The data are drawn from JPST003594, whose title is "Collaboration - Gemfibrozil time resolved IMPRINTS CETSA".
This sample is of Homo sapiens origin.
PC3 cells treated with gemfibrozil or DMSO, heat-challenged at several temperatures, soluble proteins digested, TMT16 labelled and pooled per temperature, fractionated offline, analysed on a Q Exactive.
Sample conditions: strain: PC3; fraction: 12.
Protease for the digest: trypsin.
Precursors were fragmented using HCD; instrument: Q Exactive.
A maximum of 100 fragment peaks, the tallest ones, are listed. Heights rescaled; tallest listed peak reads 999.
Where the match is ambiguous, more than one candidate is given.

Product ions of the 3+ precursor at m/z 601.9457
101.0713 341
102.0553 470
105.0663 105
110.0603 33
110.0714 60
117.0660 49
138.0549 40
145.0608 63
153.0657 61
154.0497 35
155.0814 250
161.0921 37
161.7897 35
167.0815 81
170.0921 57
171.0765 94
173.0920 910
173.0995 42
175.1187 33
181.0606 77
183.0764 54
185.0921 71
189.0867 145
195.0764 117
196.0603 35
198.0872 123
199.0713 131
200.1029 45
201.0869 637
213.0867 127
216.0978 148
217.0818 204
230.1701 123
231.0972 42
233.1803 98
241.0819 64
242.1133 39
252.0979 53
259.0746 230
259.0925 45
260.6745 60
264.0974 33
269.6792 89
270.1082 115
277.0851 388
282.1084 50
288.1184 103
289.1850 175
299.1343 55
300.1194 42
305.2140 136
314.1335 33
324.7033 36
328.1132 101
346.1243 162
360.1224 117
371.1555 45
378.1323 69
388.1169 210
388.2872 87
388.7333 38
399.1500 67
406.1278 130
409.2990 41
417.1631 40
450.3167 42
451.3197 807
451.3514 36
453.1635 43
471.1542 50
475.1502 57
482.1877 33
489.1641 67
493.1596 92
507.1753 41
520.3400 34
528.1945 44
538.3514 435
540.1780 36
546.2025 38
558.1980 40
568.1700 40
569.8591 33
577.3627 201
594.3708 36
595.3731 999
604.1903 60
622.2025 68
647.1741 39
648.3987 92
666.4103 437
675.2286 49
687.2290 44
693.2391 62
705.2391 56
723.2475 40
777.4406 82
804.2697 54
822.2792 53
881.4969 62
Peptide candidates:
#1 AESEEM(+15.99)ETSQAGSK(+304.21) (firm, 99%)
PTMs: oxidation on M6 and a TMTpro tag on K14 | Formula: C65[13C]7H119N17[15N]2O32S | Calculated mass: 1802.8165 Da | Error: -0.7 ppm | Explained intensity: 78% | Bond coverage: 11 of 13 | Neutral mass: 1802.815 Da | Order taken from the database: A1-E2, S9-Q10
Fragment matches: 101.0713 Q immonium | 102.0553 E immonium | 117.0660 internal-GS-CO | 145.0608 internal-GS | 161.0921 internal-TS-CO | 171.0765 internal-TS-H2O | 173.0920 a2+ | 183.0764 b2-H2O+ | 189.0867 internal-TS | 198.0872 internal-SQ-H2O | 199.0713 internal-ES-H2O | 200.1029 internal-QA | 201.0869 b2+ | 213.0867 internal-ET-H2O | 216.0978 internal-SQ | 217.0818 internal-ES | 231.0972 internal-ET | 241.0819 internal-EE-H2O | 259.0746 internal-EM(+15.99)-H2O | 259.0925 internal-EE | 260.6745 y2-H2O++ | 269.6792 y2++ | 270.1082 b3-H2O+ | 277.0851 internal-EM(+15.99) | 288.1184 b3+ | 289.1850 y3-H2O++ | 305.2140 whole tag | 324.7033 y4-H2O++ | 328.1132 internal-ESE-H2O | 346.1243 internal-ESE | 360.1224 internal-M(+15.99)ET-H2O | 378.1323 internal-M(+15.99)ET | 388.1169 internal-EEM(+15.99)-H2O | 388.7333 y5-H2O++ | 399.1500 b4-H2O+ | 406.1278 internal-EEM(+15.99) | 417.1631 b4+ | 451.3197 y1+ | 493.1596 internal-SEEM(+15.99) | 507.1753 internal-EM(+15.99)ET | 520.3400 y2-H2O+ | 528.1945 b5-H2O+ | 538.3514 y2+ | 546.2025 b5+ | 577.3627 y3-H2O+ | 595.3731 y3+ | 648.3987 y4-H2O+ | 666.4103 y4+ | 675.2286 b6-H2O+ | 693.2391 b6+ | 777.4406 y5-NH3+ | 804.2697 b7-H2O+ | 822.2792 b7+ | 881.4969 y6+